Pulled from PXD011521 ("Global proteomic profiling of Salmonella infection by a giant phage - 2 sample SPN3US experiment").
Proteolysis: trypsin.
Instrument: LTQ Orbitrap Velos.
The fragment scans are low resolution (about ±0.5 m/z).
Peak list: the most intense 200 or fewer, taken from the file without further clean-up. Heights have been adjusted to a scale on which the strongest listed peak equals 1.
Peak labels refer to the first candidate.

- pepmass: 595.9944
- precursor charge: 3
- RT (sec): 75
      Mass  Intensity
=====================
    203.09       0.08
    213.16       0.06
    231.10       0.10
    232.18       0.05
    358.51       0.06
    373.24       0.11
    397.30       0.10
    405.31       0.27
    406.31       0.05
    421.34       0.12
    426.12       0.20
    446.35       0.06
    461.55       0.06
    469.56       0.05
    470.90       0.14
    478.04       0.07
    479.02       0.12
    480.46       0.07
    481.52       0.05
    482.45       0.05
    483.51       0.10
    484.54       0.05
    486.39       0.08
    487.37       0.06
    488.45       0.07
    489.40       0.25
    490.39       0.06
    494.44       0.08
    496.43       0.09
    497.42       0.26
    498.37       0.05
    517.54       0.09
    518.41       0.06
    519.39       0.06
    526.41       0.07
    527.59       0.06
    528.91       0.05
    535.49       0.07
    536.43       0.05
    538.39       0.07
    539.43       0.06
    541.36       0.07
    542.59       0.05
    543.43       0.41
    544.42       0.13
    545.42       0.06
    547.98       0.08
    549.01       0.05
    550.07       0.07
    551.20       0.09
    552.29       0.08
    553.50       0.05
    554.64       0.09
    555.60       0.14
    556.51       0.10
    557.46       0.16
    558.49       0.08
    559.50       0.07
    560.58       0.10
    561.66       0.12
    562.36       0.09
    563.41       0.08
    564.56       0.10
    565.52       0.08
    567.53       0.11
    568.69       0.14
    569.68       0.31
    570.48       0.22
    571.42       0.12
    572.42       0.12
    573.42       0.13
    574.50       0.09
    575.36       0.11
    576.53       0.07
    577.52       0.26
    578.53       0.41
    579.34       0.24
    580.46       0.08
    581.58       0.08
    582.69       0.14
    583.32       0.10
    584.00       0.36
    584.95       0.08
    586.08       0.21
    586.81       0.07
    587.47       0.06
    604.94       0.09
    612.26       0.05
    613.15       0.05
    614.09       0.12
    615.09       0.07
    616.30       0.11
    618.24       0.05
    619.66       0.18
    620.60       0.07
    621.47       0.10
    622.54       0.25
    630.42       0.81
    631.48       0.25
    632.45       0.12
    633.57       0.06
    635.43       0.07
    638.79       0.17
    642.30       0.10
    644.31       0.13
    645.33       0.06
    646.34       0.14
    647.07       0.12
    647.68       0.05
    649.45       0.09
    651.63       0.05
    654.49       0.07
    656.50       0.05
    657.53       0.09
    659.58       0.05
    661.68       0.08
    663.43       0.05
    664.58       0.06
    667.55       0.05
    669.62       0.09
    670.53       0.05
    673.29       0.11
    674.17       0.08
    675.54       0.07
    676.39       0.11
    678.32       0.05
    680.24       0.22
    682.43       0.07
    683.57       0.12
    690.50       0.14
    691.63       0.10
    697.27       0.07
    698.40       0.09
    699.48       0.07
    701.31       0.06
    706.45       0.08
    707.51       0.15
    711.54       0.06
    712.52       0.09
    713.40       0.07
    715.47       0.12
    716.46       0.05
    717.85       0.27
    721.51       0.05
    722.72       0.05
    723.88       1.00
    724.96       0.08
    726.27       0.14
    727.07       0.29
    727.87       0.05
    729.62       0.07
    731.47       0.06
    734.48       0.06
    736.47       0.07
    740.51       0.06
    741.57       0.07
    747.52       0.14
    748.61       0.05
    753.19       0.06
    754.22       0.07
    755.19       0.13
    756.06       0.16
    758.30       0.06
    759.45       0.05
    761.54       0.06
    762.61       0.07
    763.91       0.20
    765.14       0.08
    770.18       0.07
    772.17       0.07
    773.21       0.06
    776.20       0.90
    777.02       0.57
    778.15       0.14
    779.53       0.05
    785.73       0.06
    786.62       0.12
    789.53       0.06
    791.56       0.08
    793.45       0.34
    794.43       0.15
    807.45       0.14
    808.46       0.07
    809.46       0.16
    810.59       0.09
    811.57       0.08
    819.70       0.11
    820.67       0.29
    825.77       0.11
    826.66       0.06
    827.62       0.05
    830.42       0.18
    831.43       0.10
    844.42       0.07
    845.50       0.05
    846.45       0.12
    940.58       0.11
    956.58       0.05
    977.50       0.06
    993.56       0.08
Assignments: no assignments
Peptide call: no reliable match